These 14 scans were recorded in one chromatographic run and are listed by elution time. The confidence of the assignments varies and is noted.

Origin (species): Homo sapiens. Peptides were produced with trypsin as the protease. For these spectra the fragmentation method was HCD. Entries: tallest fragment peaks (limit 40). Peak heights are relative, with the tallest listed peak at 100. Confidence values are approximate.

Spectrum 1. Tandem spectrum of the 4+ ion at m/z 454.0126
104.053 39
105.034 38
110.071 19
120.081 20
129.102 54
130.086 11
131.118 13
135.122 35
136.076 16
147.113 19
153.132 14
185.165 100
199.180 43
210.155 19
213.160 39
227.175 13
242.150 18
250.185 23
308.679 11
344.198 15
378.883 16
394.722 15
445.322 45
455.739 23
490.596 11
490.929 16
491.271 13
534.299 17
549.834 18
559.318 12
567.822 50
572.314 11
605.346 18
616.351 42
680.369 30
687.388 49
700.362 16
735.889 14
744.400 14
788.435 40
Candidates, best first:
- VLLQSKDQITAGNAARK, probable, 90%
Stretches of unproven order: V1-L2, S5-I9, G12-R16
Interpreted peaks: 147.113 y1 | 616.351 y6 | 308.679 y6(2+) | 687.388 y7 | 344.198 y7(2+) | 788.435 y8 | 394.722 y8(2+) | 680.369 y13(2+) | 744.400 y14(2+) | 534.299 y15(3+) | 213.160 b2 | 129.102 y1-18 | 130.086 y1-17 | 735.889 y14-17(2+) | 185.165 a2 | 199.180 internal LL-28 | 227.175 internal LL | 242.150 internal LQ

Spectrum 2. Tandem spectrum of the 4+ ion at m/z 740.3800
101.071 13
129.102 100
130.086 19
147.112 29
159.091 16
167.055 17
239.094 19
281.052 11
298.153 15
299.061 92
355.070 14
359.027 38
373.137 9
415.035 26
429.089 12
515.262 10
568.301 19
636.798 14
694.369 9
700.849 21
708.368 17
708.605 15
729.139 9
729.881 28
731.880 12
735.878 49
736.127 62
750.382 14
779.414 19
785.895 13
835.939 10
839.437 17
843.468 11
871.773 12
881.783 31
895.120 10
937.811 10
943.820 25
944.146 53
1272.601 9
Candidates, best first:
- KWQVSREDQDKVAVLSQNRTENAQK via the M+1 peak, probable, 90%
Stretches of unproven order: Q3-D8, Q9-D10, V14-A23
Interpreted peaks: 147.112 y1 | 694.369 y12(2+) | 729.881 y13(2+) | 779.414 y14(2+) | 843.468 y15(2+) | 881.783 y23(3+) | 943.820 y24(3+) | 515.262 b8(2+) | 1272.601 b10 | 636.798 b10(2+) | 700.849 b11(2+) | 750.382 b12(2+) | 785.895 b13(2+) | 895.120 b23(3+) | 937.811 b24(3+) | 129.102 y1-18 | 130.086 y1-17 | 298.153 b2-17 | 735.878 parent-17(4+) | 373.137 internal EDQ | 101.071 Q immonium | 159.091 W immonium | 736.127 parent-17(4+) M+1 | 944.146 y24(3+) M+1

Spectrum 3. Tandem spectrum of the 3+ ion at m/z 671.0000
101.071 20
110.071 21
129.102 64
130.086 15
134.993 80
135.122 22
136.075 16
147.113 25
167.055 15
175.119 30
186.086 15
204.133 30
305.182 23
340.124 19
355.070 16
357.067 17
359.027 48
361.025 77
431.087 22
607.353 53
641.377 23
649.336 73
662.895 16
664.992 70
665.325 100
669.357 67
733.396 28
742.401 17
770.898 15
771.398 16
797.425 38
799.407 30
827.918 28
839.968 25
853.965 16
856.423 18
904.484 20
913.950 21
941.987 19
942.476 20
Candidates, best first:
- QGGGGGGGSVPGIERMGPGIDR, probable, 90%
Stretches of unproven order: Q1-G2, G8-V10, P11-D21
Interpreted peaks: 175.119 y1 | 649.336 y12(2+) | 770.898 y15(2+) | 799.407 y16(2+) | 827.918 y17(2+) | 856.423 y18(2+) | 186.086 b2 | 340.124 b5-17 | 101.071 a1 | 664.992 parent-18(3+) | 665.325 parent-17(3+) | 771.398 y15(2+) M+1

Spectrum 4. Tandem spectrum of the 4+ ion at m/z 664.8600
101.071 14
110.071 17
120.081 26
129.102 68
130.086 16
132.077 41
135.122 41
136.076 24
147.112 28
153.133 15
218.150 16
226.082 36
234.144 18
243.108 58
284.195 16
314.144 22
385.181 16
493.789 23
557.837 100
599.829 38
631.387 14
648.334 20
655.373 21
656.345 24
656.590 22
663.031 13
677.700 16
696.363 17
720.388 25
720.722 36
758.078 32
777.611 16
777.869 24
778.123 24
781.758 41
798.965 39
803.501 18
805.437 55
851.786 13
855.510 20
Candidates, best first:
- NQAAIQGRPPYAASAEEVAKELKSK, probable, 90%
Stretches of unproven order: N1-Q2, G7-V18, A19-K23
Interpreted peaks: 147.112 y1 | 234.144 y2 | 803.501 y7 | 677.700 y19(3+) | 720.388 y20(3+) | 758.078 y21(3+) | 781.758 y22(3+) | 805.437 y23(3+) | 243.108 b2 | 314.144 b3 | 385.181 b4 | 129.102 y1-18 | 130.086 y1-17 | 226.082 b2-17 | 101.071 Q immonium | 136.076 Y immonium | 720.722 y20(3+) M+1

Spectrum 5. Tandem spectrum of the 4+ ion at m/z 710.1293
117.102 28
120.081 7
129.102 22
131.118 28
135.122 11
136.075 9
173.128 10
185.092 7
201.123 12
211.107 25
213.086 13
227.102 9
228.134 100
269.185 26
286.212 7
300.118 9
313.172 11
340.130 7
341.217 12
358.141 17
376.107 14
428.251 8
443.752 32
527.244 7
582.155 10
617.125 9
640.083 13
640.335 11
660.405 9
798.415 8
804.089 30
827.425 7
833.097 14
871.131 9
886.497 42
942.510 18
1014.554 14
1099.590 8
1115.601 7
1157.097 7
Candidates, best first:
- VQISPDSGGLPERSVSLTGAPESVQKAK, probable, 90%
Stretches of unproven order: V1-Q2, S7-L10, P11-L17, G19-A20, P21-E22, S23-K28
Interpreted peaks: 660.405 y6 | 886.497 y8 | 443.752 y8(2+) | 1014.554 y10 | 1115.601 y11 | 942.510 y18(2+) | 1099.590 y22(2+) | 1157.097 y23(2+) | 804.089 y24(3+) | 833.097 y25(3+) | 228.134 b2 | 341.217 b3 | 428.251 b4 | 640.335 b6 | 129.102 y1-18 | 201.123 y2-17 | 211.107 b2-17 | 185.092 internal SP | 213.086 internal PD | 227.102 internal PE | 300.118 internal SPD | 527.244 internal PDSGGL

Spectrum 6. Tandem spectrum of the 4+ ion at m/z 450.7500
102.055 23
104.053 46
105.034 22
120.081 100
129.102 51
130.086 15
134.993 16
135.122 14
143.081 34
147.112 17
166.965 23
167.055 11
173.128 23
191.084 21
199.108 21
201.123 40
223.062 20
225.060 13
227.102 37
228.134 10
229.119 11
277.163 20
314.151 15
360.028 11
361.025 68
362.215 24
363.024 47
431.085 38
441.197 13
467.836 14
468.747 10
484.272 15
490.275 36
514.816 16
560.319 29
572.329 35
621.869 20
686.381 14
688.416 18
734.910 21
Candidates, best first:
- ISMPEVDLNLKGPKMK, favoured, 75%
- something else, outside chance, 25%
Interpreted peaks: 147.112 y1 | 560.319 y5 | 688.416 y6 | 514.816 y9(2+) | 572.329 y10(2+) | 621.869 y11(2+) | 686.381 y12(2+) | 734.910 y13(2+) | 490.275 y13(3+) | 201.123 b2 | 129.102 y1-18 | 130.086 y1-17 | 314.151 b3-18 | 173.128 a2 | 441.197 internal PEVD | 102.055 E immonium | 104.053 M immonium

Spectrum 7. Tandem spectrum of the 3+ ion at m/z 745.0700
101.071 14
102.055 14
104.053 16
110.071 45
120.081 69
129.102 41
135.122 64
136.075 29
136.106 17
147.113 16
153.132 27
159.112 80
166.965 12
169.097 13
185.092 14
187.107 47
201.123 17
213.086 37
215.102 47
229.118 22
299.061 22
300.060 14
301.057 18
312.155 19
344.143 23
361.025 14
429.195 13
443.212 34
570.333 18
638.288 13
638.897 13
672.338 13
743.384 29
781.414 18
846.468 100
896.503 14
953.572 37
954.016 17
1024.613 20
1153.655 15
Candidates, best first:
- VDIDVPDVNLEAPEGKLKGPK, probable, 90%
Stretches of unproven order: V1-D2, I3-D4, P6-L10, P13-P20
Interpreted peaks: 147.113 y1 | 953.572 y9 | 1024.613 y10 | 1153.655 y11 | 846.468 y16(2+) | 215.102 b2 | 443.212 b4 | 129.102 y1-18 | 187.107 a2 | 312.155 internal DVP | 344.143 internal DID | 102.055 E immonium

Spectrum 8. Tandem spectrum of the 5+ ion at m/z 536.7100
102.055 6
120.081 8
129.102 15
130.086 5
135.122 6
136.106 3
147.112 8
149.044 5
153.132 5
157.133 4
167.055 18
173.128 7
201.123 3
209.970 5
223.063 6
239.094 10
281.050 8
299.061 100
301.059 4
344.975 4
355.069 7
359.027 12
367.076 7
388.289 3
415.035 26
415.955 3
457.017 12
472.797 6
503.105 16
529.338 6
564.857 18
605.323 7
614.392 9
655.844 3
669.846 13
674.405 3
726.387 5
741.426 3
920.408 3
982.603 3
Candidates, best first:
- KGKLPIVNEDDELVAIIARTDLKK via the M+1 peak, favoured, 80%
- KGKLPIVN[Deamidated]EDDELVAIIARTDLKK, outside chance, 5%
Interpreted peaks for the first candidate: 147.112 y1 | 388.289 y3 | 472.797 y8(2+) | 529.338 y9(2+) | 564.857 y10(2+) | 614.392 y11(2+) | 605.323 b11(2+) | 669.846 b12(2+) | 726.387 b13(2+) | 129.102 y1-18 | 130.086 y1-17 | 102.055 E immonium

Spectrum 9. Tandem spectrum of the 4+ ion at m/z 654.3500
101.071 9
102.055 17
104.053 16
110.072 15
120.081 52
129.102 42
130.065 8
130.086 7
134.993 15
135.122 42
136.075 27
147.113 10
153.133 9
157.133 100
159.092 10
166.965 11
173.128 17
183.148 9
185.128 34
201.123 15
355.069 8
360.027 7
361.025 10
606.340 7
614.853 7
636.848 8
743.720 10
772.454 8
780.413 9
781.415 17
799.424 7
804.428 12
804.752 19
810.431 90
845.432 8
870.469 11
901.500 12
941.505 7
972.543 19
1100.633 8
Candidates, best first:
- ALSLARALEEAMEQKAELERLNK via the M+1 peak, uncertain, 60%
- ALSLARALEEAMEQ[Deamidated]KAELERLNK, outside chance, 30%
Interpreted peaks for the first candidate: 147.113 y1 | 772.454 y6 | 901.500 y7 | 972.543 y8 | 1100.633 y9 | 614.853 y10(2+) | 780.413 y13(2+) | 743.720 y19(3+) | 781.415 y20(3+) | 810.431 y21(3+) | 185.128 b2 | 129.102 y1-18 | 130.086 y1-17 | 606.340 y10-17(2+) | 157.133 a2 | 173.128 internal LS-28 | 201.123 internal LS | 101.071 Q immonium | 102.055 E immonium | 104.053 M immonium

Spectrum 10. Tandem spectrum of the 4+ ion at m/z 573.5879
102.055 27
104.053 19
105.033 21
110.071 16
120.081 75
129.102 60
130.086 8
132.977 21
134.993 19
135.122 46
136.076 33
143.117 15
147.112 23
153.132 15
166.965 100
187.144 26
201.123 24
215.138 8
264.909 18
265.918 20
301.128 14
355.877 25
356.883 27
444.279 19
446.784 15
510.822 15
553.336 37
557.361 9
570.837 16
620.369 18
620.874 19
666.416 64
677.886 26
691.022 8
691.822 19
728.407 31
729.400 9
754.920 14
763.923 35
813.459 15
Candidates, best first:
- KDIPVLVATDVAARGLDIPSIK, probable, 90%
Stretches of unproven order: K1-V5, A12-D17, P19-I21
Interpreted peaks: 147.112 y1 | 444.279 y4 | 557.361 y5 | 570.837 y11(2+) | 620.369 y12(2+) | 677.886 y13(2+) | 728.407 y14(2+) | 763.923 y15(2+) | 813.459 y16(2+) | 553.336 b5 | 666.416 b6 | 129.102 y1-18 | 130.086 y1-17 | 754.920 y15-18(2+) | 620.874 y12(2+) M+1

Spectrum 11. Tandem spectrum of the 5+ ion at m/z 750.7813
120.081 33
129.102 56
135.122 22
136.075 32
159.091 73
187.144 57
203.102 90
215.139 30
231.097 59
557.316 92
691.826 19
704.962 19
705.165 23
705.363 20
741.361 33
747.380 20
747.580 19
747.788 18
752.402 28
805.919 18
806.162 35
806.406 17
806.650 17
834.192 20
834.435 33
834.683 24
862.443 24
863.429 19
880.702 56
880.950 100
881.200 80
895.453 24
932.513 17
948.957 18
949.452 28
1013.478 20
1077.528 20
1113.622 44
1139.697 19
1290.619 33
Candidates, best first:
- TEWLDGKHVVFGKVKEGMNIVEAMERFGSRN[Deamidated]GK, probable, 90%
Stretches of unproven order: T1-E2, W3-V9, F11-V14, G17-I20, E22-S29, R30-K33
Interpreted peaks: 159.091 y4(3+) | 691.826 y12(2+) | 741.361 y13(2+) | 948.957 y17(2+) | 1013.478 y18(2+) | 1077.528 y19(2+) | 862.443 y23(3+) | 895.453 y24(3+) | 231.097 b2 | 129.102 y1-18 | 949.452 b8-18 | 203.102 a2 | 747.380 parent-17(5+) | 120.081 F immonium | 747.580 parent-17(5+) M+1

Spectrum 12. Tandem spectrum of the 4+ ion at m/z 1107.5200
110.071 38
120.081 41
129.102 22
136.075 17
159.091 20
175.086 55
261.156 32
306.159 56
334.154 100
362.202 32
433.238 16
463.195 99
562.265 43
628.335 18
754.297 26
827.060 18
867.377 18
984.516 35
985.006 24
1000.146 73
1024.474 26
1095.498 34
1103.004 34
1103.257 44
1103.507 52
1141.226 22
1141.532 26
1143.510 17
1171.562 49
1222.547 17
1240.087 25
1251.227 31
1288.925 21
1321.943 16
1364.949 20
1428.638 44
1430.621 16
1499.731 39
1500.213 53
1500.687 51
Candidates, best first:
- FWEVISDEHGIDPTGTYHGDSDLQLERINVYYNEATGGK via the M+1 peak, probable, 90%
Stretches of unproven order: F1-W2, S6-H9, G10-D12, P13-Y17, G19-D22, L23-N33, G37-K39
Interpreted peaks: 261.156 y3 | 362.202 y4 | 433.238 y5 | 984.516 y17(2+) | 1171.562 y21(2+) | 1240.087 y22(2+) | 827.060 y22(3+) | 1499.731 y27(2+) | 1000.146 y27(3+) | 1251.227 y34(3+) | 1321.943 y36(3+) | 1364.949 y37(3+) | 334.154 b2 | 463.195 b3 | 562.265 b4 | 1143.510 b9 | 1428.638 b12 | 1288.925 b33(3+) | 129.102 y1-18 | 306.159 a2 | 1103.004 parent-17(4+) | 110.071 H immonium | 120.081 F immonium | 136.075 Y immonium | 159.091 W immonium | 1103.257 parent-17(4+) M+1 | 1103.507 parent-17(4+) M+2

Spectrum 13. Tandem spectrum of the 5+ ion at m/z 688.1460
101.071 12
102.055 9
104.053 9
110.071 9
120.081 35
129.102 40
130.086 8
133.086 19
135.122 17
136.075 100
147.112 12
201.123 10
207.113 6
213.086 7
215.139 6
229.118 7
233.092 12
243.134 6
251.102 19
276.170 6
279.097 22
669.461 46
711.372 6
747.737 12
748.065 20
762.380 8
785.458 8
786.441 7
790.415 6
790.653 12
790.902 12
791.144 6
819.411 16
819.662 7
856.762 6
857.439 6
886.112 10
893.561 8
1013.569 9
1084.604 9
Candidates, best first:
- YDLDFKSPDDPSRYISPDQLADLYKSFIK, probable, 90%
Stretches of unproven order: Y1-D2, L3-S7, P8-D10, P11-L20, D22-L23, Y24-I28
Interpreted peaks: 147.112 y1 | 785.458 y6 | 1013.569 y8 | 1084.604 y9 | 747.737 y19(3+) | 856.762 y22(3+) | 279.097 b2 | 129.102 y1-18 | 130.086 y1-17 | 251.102 a2 | 201.123 internal IS | 213.086 internal PD | 229.118 internal DL | 276.170 internal FK | 101.071 Q immonium | 120.081 F immonium | 136.075 Y immonium | 748.065 y19(3+) M+1

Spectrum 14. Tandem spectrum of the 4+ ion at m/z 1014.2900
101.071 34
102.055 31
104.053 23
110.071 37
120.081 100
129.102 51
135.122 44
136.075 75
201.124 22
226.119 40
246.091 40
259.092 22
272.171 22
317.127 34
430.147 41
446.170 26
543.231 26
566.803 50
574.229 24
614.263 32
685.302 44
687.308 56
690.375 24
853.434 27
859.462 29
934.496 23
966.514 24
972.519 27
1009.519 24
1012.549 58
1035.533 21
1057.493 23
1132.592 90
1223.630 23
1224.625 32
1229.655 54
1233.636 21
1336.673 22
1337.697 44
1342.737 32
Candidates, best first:
- QLTVQMMQNPQILAALQERLDGLVETPTGYIESLPR via the M+1 peak, uncertain, 50%
- something else, uncertain, 50%
Interpreted peaks: 272.171 y2 | 934.496 y8 | 1035.533 y9 | 1132.592 y10 | 566.803 y10(2+) | 1233.636 y11 | 859.462 y7-18 | 1057.493 b9-17 | 1337.697 b24-17(2+) | 101.071 a1 | 1009.519 parent-18(4+) | 102.055 E immonium | 104.053 M immonium | 136.075 Y immonium